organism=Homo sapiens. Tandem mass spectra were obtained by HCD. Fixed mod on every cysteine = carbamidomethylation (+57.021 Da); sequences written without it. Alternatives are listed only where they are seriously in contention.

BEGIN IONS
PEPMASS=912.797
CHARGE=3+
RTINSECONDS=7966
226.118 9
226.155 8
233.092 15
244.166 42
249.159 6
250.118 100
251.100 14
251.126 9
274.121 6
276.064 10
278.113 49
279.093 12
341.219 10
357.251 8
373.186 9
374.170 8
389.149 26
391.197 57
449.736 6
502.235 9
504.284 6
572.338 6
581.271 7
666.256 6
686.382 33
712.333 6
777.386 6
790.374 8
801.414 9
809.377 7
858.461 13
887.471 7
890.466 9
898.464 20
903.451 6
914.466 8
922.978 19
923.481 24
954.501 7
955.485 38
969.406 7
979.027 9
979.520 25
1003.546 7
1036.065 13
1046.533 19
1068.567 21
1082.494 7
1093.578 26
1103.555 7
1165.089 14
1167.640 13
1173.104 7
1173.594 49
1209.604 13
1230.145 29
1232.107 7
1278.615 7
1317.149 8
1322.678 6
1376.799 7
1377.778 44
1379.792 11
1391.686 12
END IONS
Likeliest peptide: NYLCDLIESNHPIVLGPN[+0.9840]NTNLPK, 0.95
PTMs: deamidation on N18; Molecular formula: C120H190N32O39S; Stretches of unproven order: N1-Y2, S9-H11, P12-I13, T20-N21, P23-K24
Fragment ions:
226.155 → y2-H2O
244.166 → y2
250.118 → a2
274.121 → internal-LC
276.064 → internal-CD
278.113 → b2
357.251 → y3
373.186 → b3-H2O
374.170 → b3-NH3
389.149 → internal-LCD
391.197 → b3
449.736 → y8^2
502.235 → internal-LCDL
572.338 → y5
666.256 → b5
686.382 → y6
801.414 → y7
858.461 → y16^2
898.464 → y8
914.466 → y17-NH3^2
922.978 → y17^2
923.481 → y17^2 M+1
955.485 → y9
979.520 → y18^2
1036.065 → y19^2
1068.567 → y10
1093.578 → y20^2
1165.089 → y21-NH3^2
1167.640 → y11
1173.594 → y21^2
1230.145 → y22^2
1377.778 → y13